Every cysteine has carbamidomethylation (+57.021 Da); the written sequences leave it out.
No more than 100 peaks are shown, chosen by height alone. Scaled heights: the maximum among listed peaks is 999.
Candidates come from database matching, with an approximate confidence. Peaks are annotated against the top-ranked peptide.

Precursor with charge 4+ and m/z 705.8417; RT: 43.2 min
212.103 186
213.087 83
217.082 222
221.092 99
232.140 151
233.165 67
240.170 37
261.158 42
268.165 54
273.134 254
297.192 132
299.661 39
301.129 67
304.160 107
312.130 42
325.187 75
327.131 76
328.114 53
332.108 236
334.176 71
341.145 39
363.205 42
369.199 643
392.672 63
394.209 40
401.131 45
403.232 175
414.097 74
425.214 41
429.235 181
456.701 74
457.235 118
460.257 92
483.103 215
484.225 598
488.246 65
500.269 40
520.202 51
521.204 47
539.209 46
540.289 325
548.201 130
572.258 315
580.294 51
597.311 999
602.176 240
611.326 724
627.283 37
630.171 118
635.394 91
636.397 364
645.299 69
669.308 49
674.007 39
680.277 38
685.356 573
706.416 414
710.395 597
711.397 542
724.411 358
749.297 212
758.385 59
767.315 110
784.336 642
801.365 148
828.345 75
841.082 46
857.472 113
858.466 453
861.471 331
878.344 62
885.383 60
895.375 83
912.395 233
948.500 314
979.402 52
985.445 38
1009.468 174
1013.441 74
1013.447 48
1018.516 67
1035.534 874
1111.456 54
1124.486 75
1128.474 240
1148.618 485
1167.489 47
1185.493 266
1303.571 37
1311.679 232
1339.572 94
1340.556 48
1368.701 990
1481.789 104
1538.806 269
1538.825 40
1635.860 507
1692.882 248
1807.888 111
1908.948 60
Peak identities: 1368.701 is y12 | 1035.534 is y9 | 611.326 is y5 | 784.336 is b6 | 1635.860 is y15 | 1148.618 is y10 | 724.411 is y6 | 861.471 is y7 | 540.289 is y4 | 572.258 is b4 | 948.500 is y8 | 1538.806 is y14 | 1185.493 is b10 | 273.134 is a2 | 1692.882 is y16 | 1128.474 is b9 | 912.395 is b7 | 1311.679 is y11 | 217.082 is internal-TD | 212.103 is internal-GPG | 429.235 is a3 | 403.232 is y3 | 457.235 is b3 | 767.315 is b6-NH3 | 304.160 is y2 | 1481.789 is y13 | 221.092 is internal-GY | 1339.572 is b12 | 213.087 is internal-DP | 895.375 is b7-NH3 | 327.131 is internal-DGPG | 325.187 is internal-GPGL | 1013.441 is b8 | 456.701 is b7++ | 334.176 is internal-LGY | 301.129 is b2 | 1018.516 is y9-NH3 | 392.672 is b6++ | 1908.948 is y18 | 268.165 is internal-PGL | 328.114 is internal-DPD | 669.308 is b5 | 1167.489 is b10-H2O | 312.130 is internal-SSH | 425.214 is internal-LSSH | 341.145 is internal-PDQ | 985.445 is a8
Proposed sequence: NWRDPDQTDGPGLGYLSSHIAHVER
How sure: 0.99
Modified residues: none; Elemental formula: C122H182N38O40; Monoisotopic mass: 2819.3376 Da; Error: +0.1 ppm; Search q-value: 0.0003; Protein: Gelsolin (GSN, A0A8I3P0N3); Residues: 484-508; Species: Canis lupus; Precursor neutral mass: 2819.338 Da; Stretches of unproven order: N1-W2, E24-R25

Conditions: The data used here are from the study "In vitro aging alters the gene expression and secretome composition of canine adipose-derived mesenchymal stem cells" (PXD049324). This sample is of Canis lupus familiaris origin. Experimental condition: strain: adipose-derived mesenchymal stem cells; material: secretome (conditioned culture medium); health: healthy donor; medium: serum-free DMEM low glucose, 48 h; extract: TCA/deoxycholate protein precipitation, trypsin digest. Digest: trypsin. Run on Q Exactive Plus.